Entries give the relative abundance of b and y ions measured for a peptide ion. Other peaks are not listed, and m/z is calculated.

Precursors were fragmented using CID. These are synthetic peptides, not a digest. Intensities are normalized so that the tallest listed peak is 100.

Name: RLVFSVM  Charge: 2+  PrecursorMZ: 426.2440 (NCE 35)
150.058 ... 28 <y1>
249.127 ... 5 <y2>
336.159 ... 3 <y3>
351.719 ... 14 <b6 2+>
369.261 ... 5 <b3>
483.227 ... 4 <y4>
516.329 ... 5 <b4>
582.296 ... 1 <y5>
603.361 ... 9 <b5>
702.430 ... 100 <b6>

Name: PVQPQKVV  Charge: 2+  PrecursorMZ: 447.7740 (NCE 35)
197.128 ... 19 <b2>
217.155 ... 8 <y2>
325.187 ... 45 <b3>
339.700 ... 7 <b6 2+>
345.250 ... 4 <y3>
349.713 ... 1 <y6 2+>
389.235 ... 100 <b7 2+>
399.248 ... 2 <y7 2+>
550.298 ... 7 <b5>
570.361 ... 57 <y5>
678.393 ... 18 <b6>
698.420 ... 16 <y6>
777.462 ... 8 <b7>
797.488 ... 2 <y7>

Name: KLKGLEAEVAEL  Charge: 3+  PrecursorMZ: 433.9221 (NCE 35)
132.102 ... 11 <y1>
261.145 ... 4 <y2>
370.281 ... 2 <b3>
484.792 ... 15 <b9 2+>
520.311 ... 41 <b10 2+>
584.832 ... 100 <b11 2+>

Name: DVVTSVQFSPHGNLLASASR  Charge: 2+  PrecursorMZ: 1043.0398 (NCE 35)
314.171 ... 2 <b3>
333.188 ... 2 <y3>
415.219 ... 2 <b4>
420.220 ... 8 <y4>
491.257 ... 9 <y5>
502.251 ... 2 <b5>
513.278 ... 2 <y10 2+>
601.319 ... 4 <b6>
604.341 ... 10 <y6>
605.320 ... 4 <y12 2+>
627.809 ... 3 <b12 2+>
684.831 ... 1 <b13 2+>
717.425 ... 6 <y7>
729.378 ... 7 <b7>
741.373 ... 3 <b14 2+>
742.884 ... 5 <y14 2+>
792.418 ... 9 <y15 2+>
797.915 ... 2 <b15 2+>
831.468 ... 9 <y8>
833.433 ... 2 <b16 2+>
835.934 ... 11 <y16 2+>
876.446 ... 15 <b8>
876.949 ... 8 <b17 2+>
886.458 ... 22 <y17 2+>
888.490 ... 29 <y9>
912.468 ... 10 <b18 2+>
935.992 ... 9 <y18 2+>
955.984 ... 3 <b19 2+>
963.478 ... 9 <b9>
985.526 ... 14 <y19 2+>
1025.549 ... 81 <y10>
1060.531 ... 3 <b10>
1122.601 ... 100 <y11>
1197.590 ... 10 <b11>
1209.633 ... 72 <y12>
1254.611 ... 5 <b12>
1356.702 ... 30 <y13>
1368.654 ... 6 <b13>
1481.738 ... 8 <b14>
1484.760 ... 31 <y14>
1583.829 ... 5 <y15>
1594.822 ... 8 <b15>
1665.859 ... 8 <b16>
1670.861 ... 4 <y16>
1752.891 ... 3 <b17>
1771.909 ... 3 <y17>
1823.929 ... 1 <b18>
1910.961 ... 3 <b19>

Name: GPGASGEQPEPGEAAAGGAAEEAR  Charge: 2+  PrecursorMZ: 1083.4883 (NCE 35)
370.172 ... 1 <b5>
375.199 ... 3 <y3>
504.241 ... 3 <y4>
556.236 ... 3 <b7>
575.278 ... 6 <y5>
628.797 ... 3 <y14 2+>
646.315 ... 3 <y6>
684.295 ... 13 <b8>
703.337 ... 6 <y7>
741.845 ... 2 <y16 2+>
760.358 ... 22 <y8>
781.348 ... 2 <b9>
831.396 ... 19 <y9>
898.906 ... 1 <y19 2+>
902.433 ... 16 <y10>
910.390 ... 25 <b10>
942.422 ... 2 <y20 2+>
973.470 ... 21 <y11>
977.940 ... 2 <y21 2+>
1006.451 ... 5 <y22 2+>
1007.443 ... 2 <b11>
1054.978 ... 1 <y23 2+>
1102.512 ... 4 <y12>
1159.534 ... 4 <y13>
1193.507 ... 7 <b13>
1256.587 ... 99 <y14>
1264.544 ... 5 <b14>
1335.581 ... 6 <b15>
1385.629 ... 5 <y15>
1406.618 ... 8 <b16>
1463.640 ... 2 <b17>
1482.682 ... 100 <y16>
1591.698 ... 2 <b19>
1610.740 ... 6 <y17>
1662.735 ... 2 <b20>
1739.783 ... 2 <y18>
1791.778 ... 2 <b21>
1796.805 ... 4 <y19>
1883.837 ... 1 <y20>
1920.821 ... 2 <b22>
1991.858 ... 2 <b23>

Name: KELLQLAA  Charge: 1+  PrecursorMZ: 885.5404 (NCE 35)
258.145 ... 1 <b2>
371.229 ... 5 <b3>
402.235 ... 1 <y4>
484.313 ... 12 <b4>
515.319 ... 1 <y5>
612.372 ... 15 <b5>
628.403 ... 1 <y6>
725.456 ... 67 <b6>
757.445 ... 1 <y7>
796.493 ... 100 <b7>

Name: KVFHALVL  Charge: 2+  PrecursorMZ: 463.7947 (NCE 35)
231.170 ... 9 <y2>
348.713 ... 12 <b6 2+>
375.239 ... 3 <b3>
398.247 ... 100 <b7 2+>
415.292 ... 1 <y4>
512.298 ... 4 <b4>
552.350 ... 2 <y5>
583.335 ... 3 <b5>
696.419 ... 18 <b6>
699.419 ... 2 <y6>
795.488 ... 8 <b7>
798.487 ... 2 <y7>

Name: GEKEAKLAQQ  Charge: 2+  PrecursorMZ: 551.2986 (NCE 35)
187.071 ... 1 <b2>
258.127 ... 17 <b5 2+>
275.135 ... 6 <y2>
294.179 ... 2 <y5 2+>
315.166 ... 3 <b3>
329.698 ... 1 <y6 2+>
346.172 ... 8 <y3>
378.716 ... 2 <b7 2+>
394.219 ... 1 <y7 2+>
414.235 ... 6 <b8 2+>
444.209 ... 29 <b4>
458.267 ... 100 <y8 2+>
459.256 ... 17 <y4>
478.264 ... 40 <b9 2+>
515.246 ... 39 <b5>
522.788 ... 27 <y9 2+>
587.351 ... 36 <y5>
643.341 ... 23 <b6>
658.388 ... 61 <y6>
756.425 ... 24 <b7>
787.431 ... 59 <y7>
827.462 ... 33 <b8>
915.526 ... 8 <y8>
955.521 ... 57 <b9>

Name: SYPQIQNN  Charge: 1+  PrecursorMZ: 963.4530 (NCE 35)
375.162 ... 2 <y3>
488.246 ... 4 <y4>
589.298 ... 5 <b5>
713.358 ... 100 <y6>
717.357 ... 5 <b6>
831.400 ... 7 <b7>

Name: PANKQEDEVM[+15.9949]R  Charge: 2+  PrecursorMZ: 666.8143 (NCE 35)
283.140 ... 11 <b3>
322.154 ... 4 <y2>
411.235 ... 27 <b4>
421.223 ... 14 <y3>
525.748 ... 9 <y8 2+>
539.294 ... 17 <b5>
550.265 ... 100 <y4>
582.769 ... 59 <y9 2+>
618.288 ... 28 <y10 2+>
783.363 ... 80 <b7>
794.335 ... 41 <y6>
912.406 ... 13 <b8>
922.393 ... 73 <y7>
1011.474 ... 8 <b9>
1050.488 ... 18 <y8>
1158.510 ... 6 <b10>
1164.531 ... 4 <y9>
1235.568 ... 2 <y10>